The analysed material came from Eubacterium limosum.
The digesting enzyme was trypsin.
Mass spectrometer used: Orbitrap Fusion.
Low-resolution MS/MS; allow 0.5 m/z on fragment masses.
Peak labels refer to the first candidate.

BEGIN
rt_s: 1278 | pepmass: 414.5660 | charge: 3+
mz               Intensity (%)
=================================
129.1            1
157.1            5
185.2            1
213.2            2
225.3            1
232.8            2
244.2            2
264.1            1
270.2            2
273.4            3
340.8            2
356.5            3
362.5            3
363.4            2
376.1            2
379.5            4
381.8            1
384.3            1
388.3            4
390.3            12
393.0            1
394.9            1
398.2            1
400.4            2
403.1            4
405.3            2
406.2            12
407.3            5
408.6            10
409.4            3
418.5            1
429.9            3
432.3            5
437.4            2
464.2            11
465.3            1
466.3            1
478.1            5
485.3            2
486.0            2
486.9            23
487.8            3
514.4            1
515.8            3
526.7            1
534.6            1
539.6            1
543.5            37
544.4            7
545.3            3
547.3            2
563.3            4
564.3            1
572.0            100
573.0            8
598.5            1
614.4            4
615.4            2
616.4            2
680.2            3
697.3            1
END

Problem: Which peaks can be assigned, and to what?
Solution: 157.1 -> b2 | 270.2 -> b3 | 379.5 -> y6^2 | 408.6 -> p-18^3 | 429.9 -> y7^2 | 486.9 -> y8^2 | 543.5 -> y9^2 | 572.0 -> y10^2

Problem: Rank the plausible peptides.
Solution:
#1 VGINTPDELRK	0.99

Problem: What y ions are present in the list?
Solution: y6, y7, y8, y9 and y10.